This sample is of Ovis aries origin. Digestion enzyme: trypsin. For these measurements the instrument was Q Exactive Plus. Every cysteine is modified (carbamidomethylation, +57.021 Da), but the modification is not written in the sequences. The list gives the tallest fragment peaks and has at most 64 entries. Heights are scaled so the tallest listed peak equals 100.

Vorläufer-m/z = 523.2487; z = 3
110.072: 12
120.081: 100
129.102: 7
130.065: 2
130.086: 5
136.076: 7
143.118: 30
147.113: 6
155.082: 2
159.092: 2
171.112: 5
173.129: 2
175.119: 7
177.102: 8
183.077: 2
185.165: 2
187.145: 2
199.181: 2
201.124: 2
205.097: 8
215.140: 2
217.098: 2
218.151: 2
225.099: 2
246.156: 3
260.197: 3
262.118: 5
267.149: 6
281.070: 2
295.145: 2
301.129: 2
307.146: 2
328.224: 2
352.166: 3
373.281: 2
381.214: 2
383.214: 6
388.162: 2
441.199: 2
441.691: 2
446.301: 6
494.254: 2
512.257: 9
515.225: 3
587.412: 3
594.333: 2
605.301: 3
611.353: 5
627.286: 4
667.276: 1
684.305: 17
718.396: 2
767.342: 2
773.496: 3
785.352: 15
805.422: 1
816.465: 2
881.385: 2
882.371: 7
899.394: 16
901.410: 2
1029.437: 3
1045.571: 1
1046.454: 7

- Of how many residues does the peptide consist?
  Its length is 14 residues.

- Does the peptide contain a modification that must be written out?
  No, none.

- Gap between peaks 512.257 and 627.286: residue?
  Gap 115.029: aspartate (D), residue mass 115.027.

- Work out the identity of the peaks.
  y1: 175.119
y2: 246.156
y3: 383.214
y4: 512.257
y5: 627.286
y6: 684.305
y7: 785.352
y8: 899.394
y9: 1046.454
b2: 171.112
y6-17: 667.276
y7-18: 767.342
y8-18: 881.385
y8-17: 882.371
y8-18^2: 441.199
y8-17^2: 441.691
y9-17: 1029.437
y9-17^2: 515.225
a2: 143.118
internal-FG-28: 177.102
internal-FG: 205.097
internal-FN: 262.118
internal-FF-28: 267.149
internal-FF: 295.145
internal-FGF: 352.166
immonium H: 110.072
immonium F: 120.081

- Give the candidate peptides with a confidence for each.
  GIFGFFNTGDEHAR
How sure: almost certain, 99%

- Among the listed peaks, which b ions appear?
  b2.

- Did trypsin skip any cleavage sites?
  It has none.

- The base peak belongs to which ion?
  The signal at m/z 120.081 is annotated immonium F: the immonium ion of phenylalanine.